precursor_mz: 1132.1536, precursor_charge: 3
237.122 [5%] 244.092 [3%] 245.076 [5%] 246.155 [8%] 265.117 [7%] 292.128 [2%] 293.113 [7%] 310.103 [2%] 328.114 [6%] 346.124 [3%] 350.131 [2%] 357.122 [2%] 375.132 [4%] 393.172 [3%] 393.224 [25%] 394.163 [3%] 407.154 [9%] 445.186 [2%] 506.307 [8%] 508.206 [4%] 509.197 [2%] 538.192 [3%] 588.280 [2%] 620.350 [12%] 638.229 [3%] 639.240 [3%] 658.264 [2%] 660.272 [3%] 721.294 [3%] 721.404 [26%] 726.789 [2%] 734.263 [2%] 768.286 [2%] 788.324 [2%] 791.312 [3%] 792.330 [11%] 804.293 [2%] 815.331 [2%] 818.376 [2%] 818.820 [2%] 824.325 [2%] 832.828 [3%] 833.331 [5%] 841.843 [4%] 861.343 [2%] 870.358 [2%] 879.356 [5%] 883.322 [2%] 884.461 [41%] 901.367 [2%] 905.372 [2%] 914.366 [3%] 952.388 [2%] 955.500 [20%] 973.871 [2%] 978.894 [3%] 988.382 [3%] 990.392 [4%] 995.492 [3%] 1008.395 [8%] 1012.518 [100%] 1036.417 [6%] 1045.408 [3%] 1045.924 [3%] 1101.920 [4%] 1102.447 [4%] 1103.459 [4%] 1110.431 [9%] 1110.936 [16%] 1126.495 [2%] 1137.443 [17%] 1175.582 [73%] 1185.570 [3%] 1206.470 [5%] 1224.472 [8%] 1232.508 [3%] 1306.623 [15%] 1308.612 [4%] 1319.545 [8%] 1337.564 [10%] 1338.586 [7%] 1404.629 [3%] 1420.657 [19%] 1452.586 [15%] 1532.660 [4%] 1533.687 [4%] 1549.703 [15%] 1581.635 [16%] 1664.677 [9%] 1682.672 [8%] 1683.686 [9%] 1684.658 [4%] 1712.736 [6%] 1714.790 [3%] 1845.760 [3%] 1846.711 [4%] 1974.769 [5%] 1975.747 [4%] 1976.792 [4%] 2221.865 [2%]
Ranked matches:
  DAYSFHASEESLDETYENMYGAYTNIFAR (99%)
Chemical formula: C150H208N36O53S
Precursor error: -0.5 ppm
Bonds covered: 23 of 28
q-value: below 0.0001
Protein: Proline--tRNA ligase (proS, A0ABN3Z888)
Residues the ladder does not order: D1-Y3, S4-H6, A28-R29
Peak identities: 246.155 [y2]; 393.224 [y3]; 506.307 [y4]; 620.350 [y5]; 721.404 [y6]; 884.461 [y7]; 955.500 [y8]; 1012.518 [y9]; 1175.582 [y10]; 1306.623 [y11]; 1420.657 [y12]; 1549.703 [y13]; 350.131 [b3]; 721.294 [b6]; 792.330 [b7]; 879.356 [b8]; 1008.395 [b9]; 1137.443 [b10]; 1224.472 [b11]; 1337.564 [b12]; 1452.586 [b13]; 726.789 [b13++]; 1581.635 [b14]; 791.312 [b14++]; 1682.672 [b15]; 841.843 [b15++]; 1845.760 [b16]; 1974.769 [b17]; 1110.431 [b19++]; 995.492 [y9-NH3]; 1532.660 [y13-NH3]; 861.343 [b8-H2O]; 990.392 [b9-H2O]; 1206.470 [b11-H2O]; 1319.545 [b12-H2O]; 660.272 [b12-H2O++]; 1664.677 [b15-H2O]; 832.828 [b15-H2O++]; 914.366 [b16-H2O++]; 978.894 [b17-H2O++]; 1036.417 [b18-NH3++]; 1101.920 [b19-NH3++]; 237.122 [int TY-CO]; 244.092 [int EN]; 245.076 [int DE]; 265.117 [int TY]; 292.128 [int YGA]; 293.113 [int YE]; 328.114 [int SEE-H2O]; 346.124 [int SEE]; 357.122 [int ENM-H2O]; 375.132 [int ENM]; 394.163 [int ETY]; 407.154 [int YEN]; 508.206 [int TYEN]; 538.192 [int YENM]; 833.331 [b15-H2O++ iso1]; 1110.936 [b19++ iso1]; 1683.686 [b15 iso1]

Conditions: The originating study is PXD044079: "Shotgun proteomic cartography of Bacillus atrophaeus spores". Source organism: Bacillus atrophaeus ATCC 9372. The sample: strain: ATCC 9372; material: spores; extract: SDS-PAGE single band, trypsin digest. Enzyme: trypsin. MS used: Q Exactive HF.